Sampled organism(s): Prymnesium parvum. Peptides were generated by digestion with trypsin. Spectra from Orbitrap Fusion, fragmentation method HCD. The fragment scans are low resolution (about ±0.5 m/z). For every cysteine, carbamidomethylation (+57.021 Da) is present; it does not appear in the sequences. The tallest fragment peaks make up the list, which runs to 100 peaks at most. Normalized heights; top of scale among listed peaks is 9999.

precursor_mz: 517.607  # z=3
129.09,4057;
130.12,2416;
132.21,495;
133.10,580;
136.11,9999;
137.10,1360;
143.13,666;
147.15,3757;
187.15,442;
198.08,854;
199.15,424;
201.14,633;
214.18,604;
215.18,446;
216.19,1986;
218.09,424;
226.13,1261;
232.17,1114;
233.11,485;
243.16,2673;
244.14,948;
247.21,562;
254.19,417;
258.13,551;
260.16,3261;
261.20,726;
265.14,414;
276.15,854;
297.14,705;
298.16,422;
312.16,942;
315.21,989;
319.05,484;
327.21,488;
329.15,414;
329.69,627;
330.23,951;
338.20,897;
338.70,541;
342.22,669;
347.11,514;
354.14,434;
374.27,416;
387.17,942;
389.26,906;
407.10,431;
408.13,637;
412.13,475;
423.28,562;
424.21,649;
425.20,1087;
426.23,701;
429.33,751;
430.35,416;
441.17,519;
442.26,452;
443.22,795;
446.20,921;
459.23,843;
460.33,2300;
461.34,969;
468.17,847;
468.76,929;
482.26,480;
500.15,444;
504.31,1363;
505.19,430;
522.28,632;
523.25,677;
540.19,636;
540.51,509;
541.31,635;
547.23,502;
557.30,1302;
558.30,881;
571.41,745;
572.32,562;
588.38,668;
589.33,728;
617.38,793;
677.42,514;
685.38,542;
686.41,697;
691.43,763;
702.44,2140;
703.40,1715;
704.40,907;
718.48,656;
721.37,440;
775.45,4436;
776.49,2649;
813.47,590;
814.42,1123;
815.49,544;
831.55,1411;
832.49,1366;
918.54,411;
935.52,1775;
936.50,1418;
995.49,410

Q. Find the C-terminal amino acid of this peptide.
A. K (lysine).

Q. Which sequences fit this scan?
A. {"SKVNQYENQSLIK": 0.99}

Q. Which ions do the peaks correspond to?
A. 129.09 is y1-H2O, 136.11 is imm. Y, 147.15 is y1, 198.08 is b2-H2O, 216.19 is b2, 243.16 is y2-NH3, 260.16 is y2, 315.21 is b3, 425.20 is b7^2+, 429.33 is b4, 460.33 is y4, 461.34 is y4 iso1, 482.26 is b8^2+, 557.30 is b5, 571.41 is y5-NH3, 588.38 is y5, 702.44 is y6, 814.42 is y7-NH3, 815.49 is y7-NH3 iso1, 831.55 is y7

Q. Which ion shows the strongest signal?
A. The ion observed at m/z 136.11 is imm. Y. It represents the immonium ion of tyrosine.

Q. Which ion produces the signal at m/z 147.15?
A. m/z 147.15 is identified as y1, representing the last residue (K), charge 1+.

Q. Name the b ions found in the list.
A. b2, b3, b4, b5, b7 and b8.

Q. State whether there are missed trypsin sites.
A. 1, C-terminal to K2.